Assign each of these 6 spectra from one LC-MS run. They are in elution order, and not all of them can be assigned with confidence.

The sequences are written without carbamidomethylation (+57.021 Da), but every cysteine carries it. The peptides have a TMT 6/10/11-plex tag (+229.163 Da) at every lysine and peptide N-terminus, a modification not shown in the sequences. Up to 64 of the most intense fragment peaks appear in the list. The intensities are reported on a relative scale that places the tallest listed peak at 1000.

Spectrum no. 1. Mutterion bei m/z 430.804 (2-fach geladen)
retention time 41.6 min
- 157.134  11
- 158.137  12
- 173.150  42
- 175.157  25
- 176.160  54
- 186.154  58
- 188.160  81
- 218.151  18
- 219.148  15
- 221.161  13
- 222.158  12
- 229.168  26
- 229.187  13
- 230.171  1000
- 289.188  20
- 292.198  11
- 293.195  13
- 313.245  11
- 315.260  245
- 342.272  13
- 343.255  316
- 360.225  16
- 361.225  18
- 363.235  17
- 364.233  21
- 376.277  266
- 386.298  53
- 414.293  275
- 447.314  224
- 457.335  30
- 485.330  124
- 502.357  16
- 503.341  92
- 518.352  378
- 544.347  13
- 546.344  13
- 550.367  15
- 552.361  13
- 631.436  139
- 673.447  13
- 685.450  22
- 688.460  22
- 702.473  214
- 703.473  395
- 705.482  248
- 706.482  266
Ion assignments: no ion series assigned
Putative IDs: none found

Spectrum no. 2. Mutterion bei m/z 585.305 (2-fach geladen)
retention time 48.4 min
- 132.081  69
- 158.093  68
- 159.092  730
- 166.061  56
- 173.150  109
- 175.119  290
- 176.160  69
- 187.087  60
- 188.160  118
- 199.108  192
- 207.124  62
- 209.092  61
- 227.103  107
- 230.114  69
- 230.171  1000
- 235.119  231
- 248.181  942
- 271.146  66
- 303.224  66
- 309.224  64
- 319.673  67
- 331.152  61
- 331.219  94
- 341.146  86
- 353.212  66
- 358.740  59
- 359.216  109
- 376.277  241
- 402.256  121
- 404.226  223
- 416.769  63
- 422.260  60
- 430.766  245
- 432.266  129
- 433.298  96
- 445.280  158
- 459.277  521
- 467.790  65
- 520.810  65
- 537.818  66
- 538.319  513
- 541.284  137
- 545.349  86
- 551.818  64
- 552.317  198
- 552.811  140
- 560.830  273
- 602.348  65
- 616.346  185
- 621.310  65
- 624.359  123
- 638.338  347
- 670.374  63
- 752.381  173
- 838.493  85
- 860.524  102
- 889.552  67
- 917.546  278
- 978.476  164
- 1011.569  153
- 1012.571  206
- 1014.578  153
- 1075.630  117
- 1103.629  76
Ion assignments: no ion series assigned
Putative IDs: no confident match

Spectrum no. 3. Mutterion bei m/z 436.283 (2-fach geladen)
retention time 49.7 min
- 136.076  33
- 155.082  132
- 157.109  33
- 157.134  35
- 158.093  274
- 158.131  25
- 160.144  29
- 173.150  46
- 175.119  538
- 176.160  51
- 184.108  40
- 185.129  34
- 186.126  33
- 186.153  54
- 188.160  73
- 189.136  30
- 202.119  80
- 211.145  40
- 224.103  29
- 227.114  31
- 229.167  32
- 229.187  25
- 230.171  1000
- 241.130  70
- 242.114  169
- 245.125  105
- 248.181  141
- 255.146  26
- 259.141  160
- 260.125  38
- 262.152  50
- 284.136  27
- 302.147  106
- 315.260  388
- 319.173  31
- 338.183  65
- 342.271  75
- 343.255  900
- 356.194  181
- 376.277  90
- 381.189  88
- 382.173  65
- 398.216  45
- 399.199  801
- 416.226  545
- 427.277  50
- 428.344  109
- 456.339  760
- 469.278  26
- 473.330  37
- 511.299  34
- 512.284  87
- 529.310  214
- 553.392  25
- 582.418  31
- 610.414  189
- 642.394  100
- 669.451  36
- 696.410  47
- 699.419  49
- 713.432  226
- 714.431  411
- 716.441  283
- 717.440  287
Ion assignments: no ion series assigned
Putative IDs: not identified

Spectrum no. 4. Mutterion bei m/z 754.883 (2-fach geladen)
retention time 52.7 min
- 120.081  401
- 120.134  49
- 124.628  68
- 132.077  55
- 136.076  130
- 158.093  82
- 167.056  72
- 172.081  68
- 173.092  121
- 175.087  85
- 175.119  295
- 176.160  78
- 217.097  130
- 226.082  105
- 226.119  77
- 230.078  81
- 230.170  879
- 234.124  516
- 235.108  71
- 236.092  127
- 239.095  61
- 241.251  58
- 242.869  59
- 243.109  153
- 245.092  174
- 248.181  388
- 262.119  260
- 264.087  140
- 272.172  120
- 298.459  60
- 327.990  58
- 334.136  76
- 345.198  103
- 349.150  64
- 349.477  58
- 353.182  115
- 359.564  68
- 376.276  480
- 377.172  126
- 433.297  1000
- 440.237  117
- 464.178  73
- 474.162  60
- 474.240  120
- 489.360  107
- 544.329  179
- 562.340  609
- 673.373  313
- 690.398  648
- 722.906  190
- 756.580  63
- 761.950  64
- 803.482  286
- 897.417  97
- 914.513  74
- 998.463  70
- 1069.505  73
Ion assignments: no ion series assigned
Putative IDs: unknown

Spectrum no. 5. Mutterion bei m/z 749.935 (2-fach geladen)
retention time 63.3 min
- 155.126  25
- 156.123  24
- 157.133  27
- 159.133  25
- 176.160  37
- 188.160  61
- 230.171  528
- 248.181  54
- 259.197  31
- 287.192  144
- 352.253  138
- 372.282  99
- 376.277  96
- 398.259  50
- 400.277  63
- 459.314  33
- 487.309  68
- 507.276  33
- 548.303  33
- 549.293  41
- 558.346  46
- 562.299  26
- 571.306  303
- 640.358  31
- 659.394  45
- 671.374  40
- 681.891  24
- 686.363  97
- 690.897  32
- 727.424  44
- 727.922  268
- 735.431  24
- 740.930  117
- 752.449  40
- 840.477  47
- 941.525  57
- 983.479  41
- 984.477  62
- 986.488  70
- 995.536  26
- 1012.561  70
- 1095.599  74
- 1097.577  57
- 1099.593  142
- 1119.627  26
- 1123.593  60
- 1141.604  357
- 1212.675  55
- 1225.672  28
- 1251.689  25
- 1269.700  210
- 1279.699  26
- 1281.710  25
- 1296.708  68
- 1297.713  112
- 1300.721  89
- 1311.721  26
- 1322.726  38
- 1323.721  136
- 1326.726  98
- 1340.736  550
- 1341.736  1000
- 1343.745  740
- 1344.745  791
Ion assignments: no ion series assigned
Putative IDs: unidentified

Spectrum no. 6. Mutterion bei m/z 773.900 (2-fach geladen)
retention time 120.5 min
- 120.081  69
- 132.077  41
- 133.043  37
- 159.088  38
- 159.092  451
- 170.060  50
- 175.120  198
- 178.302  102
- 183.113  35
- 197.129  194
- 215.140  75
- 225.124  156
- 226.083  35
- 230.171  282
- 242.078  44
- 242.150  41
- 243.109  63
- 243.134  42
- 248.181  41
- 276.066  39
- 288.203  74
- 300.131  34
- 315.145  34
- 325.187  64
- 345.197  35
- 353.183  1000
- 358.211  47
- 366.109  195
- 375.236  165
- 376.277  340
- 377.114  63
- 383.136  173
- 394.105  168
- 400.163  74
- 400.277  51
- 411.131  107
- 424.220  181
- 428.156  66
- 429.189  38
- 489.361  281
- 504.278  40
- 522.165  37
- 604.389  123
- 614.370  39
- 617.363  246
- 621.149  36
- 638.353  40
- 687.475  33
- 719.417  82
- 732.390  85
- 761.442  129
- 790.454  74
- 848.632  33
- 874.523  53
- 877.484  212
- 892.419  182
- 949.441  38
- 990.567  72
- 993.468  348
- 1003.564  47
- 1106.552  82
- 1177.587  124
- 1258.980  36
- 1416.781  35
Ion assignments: no ion series assigned
Putative IDs: unidentified

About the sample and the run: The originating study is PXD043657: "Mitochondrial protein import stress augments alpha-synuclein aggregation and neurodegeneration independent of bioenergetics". Derived from Mus musculus. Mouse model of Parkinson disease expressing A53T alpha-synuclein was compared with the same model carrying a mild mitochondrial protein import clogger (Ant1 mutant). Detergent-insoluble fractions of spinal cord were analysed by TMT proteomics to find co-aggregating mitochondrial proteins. The proteins had been digested by trypsin. The experiment used Orbitrap Fusion Lumos as its mass spectrometer.